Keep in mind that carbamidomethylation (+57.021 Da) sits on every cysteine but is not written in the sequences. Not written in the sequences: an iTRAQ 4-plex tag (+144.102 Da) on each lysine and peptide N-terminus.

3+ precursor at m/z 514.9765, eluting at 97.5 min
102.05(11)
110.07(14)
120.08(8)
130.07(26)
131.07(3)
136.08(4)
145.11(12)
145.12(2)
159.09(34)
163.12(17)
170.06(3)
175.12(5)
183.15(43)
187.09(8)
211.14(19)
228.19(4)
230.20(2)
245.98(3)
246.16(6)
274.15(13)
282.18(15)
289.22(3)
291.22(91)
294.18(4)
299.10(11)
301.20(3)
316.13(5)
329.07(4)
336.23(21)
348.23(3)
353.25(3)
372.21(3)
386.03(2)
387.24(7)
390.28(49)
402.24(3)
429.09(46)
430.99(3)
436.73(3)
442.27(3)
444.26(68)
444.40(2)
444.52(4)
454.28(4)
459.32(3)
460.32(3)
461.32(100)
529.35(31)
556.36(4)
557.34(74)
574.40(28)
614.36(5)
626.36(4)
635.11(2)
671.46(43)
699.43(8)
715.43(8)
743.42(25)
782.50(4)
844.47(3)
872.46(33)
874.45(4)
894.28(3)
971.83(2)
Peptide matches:
1) ELGIWEPLAVK - 0.99
PTMs: only the fixed ones | Chemical formula: C68[13C]6H119N15[15N]2O18 | Calculated monoisotopic mass: 1541.9061 Da | Bond coverage: 10 of 10 | Taxon: Homo sapiens | Precursor neutral mass: 1541.908 Da | Residues whose order the peaks leave open: none
Fragment matches:
102.05 → E immonium
145.11 → intact tag
159.09 → W immonium
183.15 → int(PL-CO)
211.14 → int(PL)
246.16 → a(1)
274.15 → b(1)
282.18 → int(PLA)
291.22 → y(1)
316.13 → int(WE)
336.23 → y(5)^2+
387.24 → b(2)
390.28 → y(2)
444.26 → b(3)
461.32 → y(3)
529.35 → a(4)
557.34 → b(4)
574.40 → y(4)
671.46 → y(5)
715.43 → a(5)
743.42 → b(5)
782.50 → y(6)-H2O
844.47 → a(6)
872.46 → b(6)

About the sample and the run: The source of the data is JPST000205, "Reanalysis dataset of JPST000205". The sample is from Homo sapiens. Sample conditions: strain: HCT116; material: cells; health: colorectal cancer; itraq mix: metastatic clone (116, 117) vs non-metastatic parent clone (114, 115). Protein cleavage by trypsin. The spectra were recorded on LTQ Orbitrap Velos.